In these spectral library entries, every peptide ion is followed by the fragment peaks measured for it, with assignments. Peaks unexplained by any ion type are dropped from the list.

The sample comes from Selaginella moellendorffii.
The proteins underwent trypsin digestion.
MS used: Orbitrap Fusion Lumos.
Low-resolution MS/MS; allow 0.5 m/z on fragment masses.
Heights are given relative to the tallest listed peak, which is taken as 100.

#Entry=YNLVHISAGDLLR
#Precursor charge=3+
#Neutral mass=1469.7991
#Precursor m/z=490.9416
# Mass,Abund,label
278.24,12,b2
391.30,6,b3
401.43,5,y3
469.51,6,b9-H2O 2+
472.40,5,b4-H2O
516.50,5,y4
536.05,5,b10 2+
541.05,34,y10 2+
573.46,17,y5
597.69,100,y11 2+
627.50,18,b5 or y6-NH3
654.70,37,y12 2+
731.60,15,y7
732.52,6,y7 isotope
$$$$
Confidence in the match: near certain, 99%